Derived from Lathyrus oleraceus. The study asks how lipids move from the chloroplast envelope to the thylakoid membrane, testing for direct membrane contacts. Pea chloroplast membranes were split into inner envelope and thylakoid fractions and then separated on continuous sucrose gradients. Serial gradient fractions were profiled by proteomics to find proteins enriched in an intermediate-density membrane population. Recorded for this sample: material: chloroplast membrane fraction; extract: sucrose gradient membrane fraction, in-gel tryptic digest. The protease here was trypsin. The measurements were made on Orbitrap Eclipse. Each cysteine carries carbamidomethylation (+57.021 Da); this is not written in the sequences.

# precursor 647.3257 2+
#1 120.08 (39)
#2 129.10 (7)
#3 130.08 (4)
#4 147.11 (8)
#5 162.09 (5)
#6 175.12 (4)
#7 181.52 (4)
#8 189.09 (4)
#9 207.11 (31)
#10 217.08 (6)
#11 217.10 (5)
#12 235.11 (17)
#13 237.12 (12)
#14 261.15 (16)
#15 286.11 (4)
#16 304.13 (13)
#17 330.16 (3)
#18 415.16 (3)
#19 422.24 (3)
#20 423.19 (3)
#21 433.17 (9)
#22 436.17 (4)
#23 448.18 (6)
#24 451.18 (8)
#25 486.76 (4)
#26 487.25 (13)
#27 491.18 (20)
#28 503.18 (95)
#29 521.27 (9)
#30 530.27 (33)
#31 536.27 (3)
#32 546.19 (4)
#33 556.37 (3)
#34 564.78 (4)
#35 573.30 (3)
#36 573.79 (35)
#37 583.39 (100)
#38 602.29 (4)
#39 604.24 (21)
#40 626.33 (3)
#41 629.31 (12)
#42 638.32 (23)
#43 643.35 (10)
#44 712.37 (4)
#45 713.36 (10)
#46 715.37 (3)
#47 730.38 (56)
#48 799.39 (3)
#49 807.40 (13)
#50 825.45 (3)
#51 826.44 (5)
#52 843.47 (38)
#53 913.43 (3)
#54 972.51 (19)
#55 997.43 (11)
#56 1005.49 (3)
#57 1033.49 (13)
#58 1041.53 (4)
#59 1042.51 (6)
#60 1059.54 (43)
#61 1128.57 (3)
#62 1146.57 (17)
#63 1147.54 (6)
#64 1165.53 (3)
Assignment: FSSEISRPENK
How sure: 0.99
Precursor mass error: +0.6 ppm
Matched intensity: 63%
Backbone bonds with an ion: 9 of 10
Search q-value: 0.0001
Protein match: Thylakoid lumenal 29 kDa protein (KIW84_022219, A0A9D4YA34)
Protein's organism: Pisum sativum
Precursor neutral mass: 1292.637 Da
Order taken from the database: P8-E9
Identified fragments: y6 at 730.38, y9 at 1059.54, Imm-F at 120.08, y7 at 843.47, y10^2+ at 573.79, y9^2+ at 530.27, a2 at 207.11, parent-H2O^2+ at 638.32, y8 at 972.51, b2 at 235.11, y10 at 1146.57, y2 at 261.15, b7 at 807.40, b9 at 1033.49, y4 at 487.25, b3-H2O at 304.13, y6-NH3 at 713.36, y5 at 643.35, b4-H2O at 433.17, y9-H2O^2+ at 521.27, b4 at 451.18, y1 at 147.11, y1-H2O at 129.10, y9-NH3 at 1042.51, int SE at 217.08, b10 at 1147.54, y7-NH3 at 826.44, b2-H2O at 217.10, y6-H2O at 712.37, y1-NH3 at 130.08, y8^2+ at 486.76, y10-H2O^2+ at 564.78, y9-H2O at 1041.53, int SE-CO at 189.09, a4 at 423.19, a9 at 1005.49, y5-NH3 at 626.33, y10-H2O at 1128.57, y7-H2O at 825.45, y7^2+ at 422.24, int SEI at 330.16